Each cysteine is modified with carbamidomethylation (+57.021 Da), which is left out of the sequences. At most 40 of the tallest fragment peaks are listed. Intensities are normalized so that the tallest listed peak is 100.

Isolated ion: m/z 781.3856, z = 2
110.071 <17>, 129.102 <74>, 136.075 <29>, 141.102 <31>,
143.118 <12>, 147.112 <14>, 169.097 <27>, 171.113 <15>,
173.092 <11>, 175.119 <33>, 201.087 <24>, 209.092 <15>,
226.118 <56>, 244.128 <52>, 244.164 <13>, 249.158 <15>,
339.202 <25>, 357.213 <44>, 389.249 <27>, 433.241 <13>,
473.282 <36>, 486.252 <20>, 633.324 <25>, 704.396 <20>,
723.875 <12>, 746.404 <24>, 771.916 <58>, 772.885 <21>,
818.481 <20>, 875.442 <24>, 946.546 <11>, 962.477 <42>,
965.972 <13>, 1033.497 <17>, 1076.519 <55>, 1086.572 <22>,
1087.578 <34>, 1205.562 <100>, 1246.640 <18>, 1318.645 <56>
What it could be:
1. DKIENSEIEDTLR (firm)
Mods: none | Formula: C64H108N18O27 | Calculated mass: 1560.7631 Da | Matched intensity: 51% | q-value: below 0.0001 | Observed mass: 1560.757 Da | Order not fixed by the main ion series: E9-D10, T11-L12
Fragment annotation: 175.119: y1; 226.118: b2-H2O; 244.128: b2; 339.202: b3-H2O; 357.213: b3; 389.249: y3; 486.252: b4; 633.324: y5; 723.875: y12^2; 746.404: y6; 875.442: y7; 962.477: y8; 1076.519: y9; 1205.562: y10; 1318.645: y11

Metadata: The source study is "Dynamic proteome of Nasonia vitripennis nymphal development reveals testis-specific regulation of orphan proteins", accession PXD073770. Species of origin: Nasonia vitripennis. Proteolytic enzyme: trypsin. The mass spectrometer was Q Exactive HF.